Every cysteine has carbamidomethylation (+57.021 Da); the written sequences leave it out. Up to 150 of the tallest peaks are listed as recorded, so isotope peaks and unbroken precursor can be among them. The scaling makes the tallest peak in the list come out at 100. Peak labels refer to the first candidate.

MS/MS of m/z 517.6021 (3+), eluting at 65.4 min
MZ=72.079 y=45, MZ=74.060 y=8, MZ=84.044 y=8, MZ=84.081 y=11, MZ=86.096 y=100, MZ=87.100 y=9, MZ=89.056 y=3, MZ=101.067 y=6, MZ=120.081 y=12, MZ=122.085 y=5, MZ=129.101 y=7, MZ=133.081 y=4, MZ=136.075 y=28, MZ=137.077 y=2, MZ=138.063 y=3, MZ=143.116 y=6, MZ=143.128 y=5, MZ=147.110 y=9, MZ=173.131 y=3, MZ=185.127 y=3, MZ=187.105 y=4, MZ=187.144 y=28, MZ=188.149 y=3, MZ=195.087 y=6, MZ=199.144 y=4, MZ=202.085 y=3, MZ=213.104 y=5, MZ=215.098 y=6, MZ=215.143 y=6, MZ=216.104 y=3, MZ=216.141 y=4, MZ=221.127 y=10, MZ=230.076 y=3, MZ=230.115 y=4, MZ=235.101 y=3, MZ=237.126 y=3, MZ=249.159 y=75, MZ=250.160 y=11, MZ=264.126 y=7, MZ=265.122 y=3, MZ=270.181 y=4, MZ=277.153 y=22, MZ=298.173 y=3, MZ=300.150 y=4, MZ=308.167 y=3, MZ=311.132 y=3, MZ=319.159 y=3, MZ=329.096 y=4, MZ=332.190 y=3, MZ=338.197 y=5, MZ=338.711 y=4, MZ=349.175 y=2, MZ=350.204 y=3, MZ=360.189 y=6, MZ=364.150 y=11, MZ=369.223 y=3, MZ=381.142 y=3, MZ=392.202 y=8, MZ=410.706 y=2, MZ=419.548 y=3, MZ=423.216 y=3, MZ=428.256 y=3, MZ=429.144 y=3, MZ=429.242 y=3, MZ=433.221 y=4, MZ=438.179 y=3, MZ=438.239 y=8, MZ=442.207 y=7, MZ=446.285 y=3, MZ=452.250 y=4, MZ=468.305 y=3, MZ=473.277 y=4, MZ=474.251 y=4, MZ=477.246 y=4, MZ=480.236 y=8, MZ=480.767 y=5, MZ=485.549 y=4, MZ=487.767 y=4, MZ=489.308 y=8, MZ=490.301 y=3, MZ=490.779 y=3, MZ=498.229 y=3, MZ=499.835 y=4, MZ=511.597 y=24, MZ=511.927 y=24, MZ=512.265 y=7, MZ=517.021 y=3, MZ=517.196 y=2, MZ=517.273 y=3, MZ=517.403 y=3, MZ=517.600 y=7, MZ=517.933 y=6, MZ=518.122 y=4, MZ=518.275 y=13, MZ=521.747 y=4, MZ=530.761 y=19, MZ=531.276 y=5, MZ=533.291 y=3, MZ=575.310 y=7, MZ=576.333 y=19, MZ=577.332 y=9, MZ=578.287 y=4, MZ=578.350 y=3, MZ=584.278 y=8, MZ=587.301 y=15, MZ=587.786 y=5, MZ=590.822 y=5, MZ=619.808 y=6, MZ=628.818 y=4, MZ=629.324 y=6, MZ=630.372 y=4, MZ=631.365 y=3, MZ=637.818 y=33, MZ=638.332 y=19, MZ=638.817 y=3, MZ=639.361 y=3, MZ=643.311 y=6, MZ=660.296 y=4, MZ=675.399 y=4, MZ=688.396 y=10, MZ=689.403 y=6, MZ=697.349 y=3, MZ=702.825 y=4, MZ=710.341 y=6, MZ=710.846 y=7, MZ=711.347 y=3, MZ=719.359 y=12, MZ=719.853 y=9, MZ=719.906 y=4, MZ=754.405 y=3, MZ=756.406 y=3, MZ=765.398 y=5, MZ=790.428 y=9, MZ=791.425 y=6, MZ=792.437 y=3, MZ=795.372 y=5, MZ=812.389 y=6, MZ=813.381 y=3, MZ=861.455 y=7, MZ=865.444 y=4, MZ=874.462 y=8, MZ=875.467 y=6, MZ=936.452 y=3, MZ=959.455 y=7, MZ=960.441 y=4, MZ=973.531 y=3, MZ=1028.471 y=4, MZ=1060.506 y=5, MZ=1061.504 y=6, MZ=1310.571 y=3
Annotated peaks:
| m/z | ion |
|---|---|
| 147.110 | y1 +K |
| 74.060 | y1++ |
| 319.159 | y3 +GD |
| 584.278 | y6 +GHA |
| 697.349 | y7 +L |
| 812.389 | y8 +D |
| 959.455 | y9 +F |
| 480.236 | y9++ |
| 1060.506 | y10 +T |
| 530.761 | y10++ |
| 587.301 | y11++ +L |
| 637.818 | y12++ +T |
| 719.359 | y13++ +Y |
| 277.153 | b2 +LY |
| 129.101 | y1-H2O |
| 795.372 | y8-NH3 |
| 521.747 | y10-H2O++ |
| 578.287 | y11-H2O++ |
| 628.818 | y12-H2O++ |
| 710.341 | y13-H2O++ |
| 710.846 | y13-NH3++ |
| 360.189 | b3-H2O |
| 473.277 | b4-H2O |
| 249.159 | a2 |
| 350.204 | a3 |
| 511.597 | p-H2O+++ |
| 517.600 | p+++ |
| 195.087 | int GH |
| 364.150 | int TFD |
| 84.081 | Imm-K-NH3 |
| 86.096 | Imm-L/I |
| 120.081 | Imm-F |
| 136.075 | Imm-Y |
| 87.100 | Imm-L/I isotope |
| 137.077 | Imm-Y isotope |
| 250.160 | a2 isotope |
| 511.927 | p-H2O+++ isotope |
| 512.265 | p-H2O+++ 2nd isotope |
| 517.933 | p+++ isotope |
| 629.324 | y12-H2O++ isotope |
| 711.347 | y13-NH3++ isotope |
| 1061.504 | y10 isotope |
Leading candidate: LYTLTFDLGHAGDK, 99%
Backbone bonds with an ion: 10 of 13 | Source protein: DUF642 domain-containing protein (L484_021680, W9S6P4) | Residues: 263-276 | Precursor neutral mass: 1549.784 Da | Order taken from the database: G9-A11, G12-D13
Apparently also in the isolation window: KGELFLADVSTQLK, charge 3, m/z 516.96; its peaks: y5 576.333, y6 675.399, y7 790.428, b8 874.462, b9 973.531

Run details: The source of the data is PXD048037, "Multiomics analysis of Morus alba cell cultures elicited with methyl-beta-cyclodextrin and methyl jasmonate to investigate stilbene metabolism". Sample: Morus alba. Recorded for this sample: material: suspension culture cells; extract: total protein, phenol extraction, tryptic digest; time: 24 h. The peptides result from digestion with trypsin. Note that the data were acquired on 6550 iFunnel Q-TOF LC/MS with CID fragmentation.